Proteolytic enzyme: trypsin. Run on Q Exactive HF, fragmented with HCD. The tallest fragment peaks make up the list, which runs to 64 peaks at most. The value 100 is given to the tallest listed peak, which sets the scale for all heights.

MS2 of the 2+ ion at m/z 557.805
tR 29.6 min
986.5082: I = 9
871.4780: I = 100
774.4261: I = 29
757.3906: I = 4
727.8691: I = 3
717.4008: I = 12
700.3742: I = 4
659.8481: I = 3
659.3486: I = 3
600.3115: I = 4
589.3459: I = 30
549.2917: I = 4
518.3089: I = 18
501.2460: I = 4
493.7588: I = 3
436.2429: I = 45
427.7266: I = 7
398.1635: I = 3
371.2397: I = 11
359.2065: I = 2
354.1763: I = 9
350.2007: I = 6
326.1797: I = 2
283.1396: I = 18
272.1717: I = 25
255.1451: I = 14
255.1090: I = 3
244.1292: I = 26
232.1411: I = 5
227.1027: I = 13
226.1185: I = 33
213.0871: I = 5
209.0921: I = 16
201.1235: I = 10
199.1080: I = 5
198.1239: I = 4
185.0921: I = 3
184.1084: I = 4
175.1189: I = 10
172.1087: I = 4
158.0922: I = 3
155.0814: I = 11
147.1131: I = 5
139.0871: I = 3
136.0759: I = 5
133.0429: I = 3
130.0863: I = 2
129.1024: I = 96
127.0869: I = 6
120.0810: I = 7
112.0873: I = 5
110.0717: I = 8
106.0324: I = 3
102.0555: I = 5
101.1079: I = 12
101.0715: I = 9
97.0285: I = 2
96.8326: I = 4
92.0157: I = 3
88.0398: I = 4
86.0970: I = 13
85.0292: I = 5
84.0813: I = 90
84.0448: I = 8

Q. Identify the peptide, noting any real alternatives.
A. KDPGQAFVPR
Confidence: very strong, 99%

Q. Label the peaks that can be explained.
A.
ion	m/z
immonium Q-17	84.0448
immonium K-17	84.0813
immonium D	88.0398
immonium Q	101.0715
a_1	101.1079
immonium R-17	112.0873
immonium F	120.0810
internal-PG-28	127.0869
internal-PG	155.0814
y_1-17	158.0922
y_1	175.1189
internal-DP-28	185.0921
internal-DP	213.0871
b_2-18	226.1185
b_2-17	227.1027
b_2	244.1292
y_2-17	255.1451
y_2	272.1717
internal-PGQ	283.1396
internal-PGQA	354.1763
y_6^2+	359.2065
y_3	371.2397
y_8-17^2+	427.7266
y_8^2+	436.2429
y_9^2+	493.7588
internal-PGQAF	501.2460
y_4	518.3089
precursor-17^2+	549.2917
y_5	589.3459
internal-PGQAFV	600.3115
y_6-17	700.3742
y_6	717.4008
y_7	774.4261
y_8	871.4780
y_9	986.5082